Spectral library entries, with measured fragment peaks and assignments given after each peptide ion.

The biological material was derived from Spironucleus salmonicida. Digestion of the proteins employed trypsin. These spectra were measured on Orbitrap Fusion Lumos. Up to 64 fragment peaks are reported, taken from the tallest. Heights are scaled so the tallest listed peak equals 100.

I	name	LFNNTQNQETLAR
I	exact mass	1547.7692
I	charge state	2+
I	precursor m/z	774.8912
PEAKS
120.080[9.9] "immonium F"
175.118[8.6] "y1"
229.092[8.5] "int NN"
233.164[48.5] "a2"
246.155[19.0] "y2"
261.158[20.8] "b2"
262.118[6.2] "int FN"
359.238[9.8] "y3"
375.199[4.5] "b3"
460.287[38.1] "y4"
475.300[5.2]
514.272[6.6]
537.116[9.7]
549.720[7.6]
557.372[20.3]
567.936[16.8]
572.034[7.6]
579.283[8.4] "y10-17^2"
589.328[36.5] "y5"
592.962[6.9]
595.401[6.9]
635.709[25.4]
658.055[34.4]
659.313[31.4]
660.148[37.0]
672.196[26.0]
675.670[28.1]
676.332[56.0]
683.752[28.6]
694.171[31.1]
695.066[30.7]
704.993[34.7]
705.053[27.0]
706.024[21.8]
707.059[23.8]
707.129[19.0]
714.551[22.8]
717.386[37.4] "y6"
723.087[29.6]
730.651[20.6]
757.864[20.2]
814.402[8.6] "y7-17"
831.427[100.0] "y7"
887.471[6.5]
942.458[21.9]
945.669[6.7]
959.487[79.4] "y8"
973.214[6.3]
973.313[8.9]
1034.321[10.1]
1043.523[6.2]
1060.533[85.4] "y9"
1157.556[19.1] "y10-17"
1174.569[40.2] "y10"
1271.597[25.2] "y11-17"
1288.620[73.6] "y11"
1576.782[7.9]
1577.636[8.1]
END
Chance of being right: 99%

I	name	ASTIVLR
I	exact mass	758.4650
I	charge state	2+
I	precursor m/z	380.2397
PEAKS
122.081[10.8]
130.086[1.8]
131.081[6.8] "a2"
157.083[2.5]
159.076[8.3] "b2"
169.133[8.4]
175.118[18.3] "y1"
185.164[7.3]
187.144[19.9] "int TI-28"
197.128[10.2] "int TI-18"
201.123[4.6]
215.138[5.6] "int TI"
219.053[5.2]
238.154[5.8]
242.113[8.0] "b3-18"
258.004[38.1]
271.176[6.8] "y2-17"
276.015[5.7]
288.202[20.6] "y2"
326.710[18.2]
340.820[2.9]
370.244[8.3] "y3-17"
387.271[100.0] "y3"
440.683[1.9]
495.331[1.8]
495.369[1.9]
500.354[69.7] "y4"
510.338[2.2]
533.329[1.8]
557.375[2.7]
583.391[2.8] "y5-18"
601.402[58.7] "y5"
646.955[2.0]
652.412[8.0]
670.423[5.0] "y6-18"
688.431[18.3] "y6"
694.862[1.8]
698.419[2.9]
END
Chance of being right: 99%

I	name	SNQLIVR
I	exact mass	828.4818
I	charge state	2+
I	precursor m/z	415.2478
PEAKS
129.102[8.8]
142.122[4.5]
157.061[13.0]
173.128[14.5]
174.087[4.4] "a2"
175.119[35.8] "y1"
185.055[14.8] "b2-17"
185.165[25.5] "int IV-28"
187.144[9.3]
199.180[5.5] "int LI-28"
202.082[19.5] "b2"
213.159[12.0] "int IV"
214.155[4.5]
215.139[4.8]
219.109[5.9]
227.175[6.3] "int LI"
243.108[4.3] "int NQ"
257.160[13.3] "y2-17"
274.187[59.2] "y2"
305.705[16.4]
313.113[14.8] "b3-17"
330.140[14.5] "b3"
341.188[37.5]
354.213[7.1]
381.176[32.7]
387.271[100.0] "y3"
398.204[7.1]
409.172[7.7]
426.198[4.3] "b4-17"
439.249[1.5]
443.225[4.7] "b4"
478.240[6.5]
483.328[1.7] "y4-17"
500.355[85.8] "y4"
502.298[15.7]
527.294[5.1]
553.272[2.0]
584.314[14.8]
593.379[1.5]
610.403[5.2]
611.386[24.8] "y5-17"
628.413[77.1] "y5"
630.389[24.3]
663.355[3.4]
681.367[25.7]
708.403[5.1]
725.430[4.7] "y6-17"
736.398[5.7]
742.456[1.9] "y6"
753.424[5.1]
782.418[3.7]
END
Chance of being right: 99%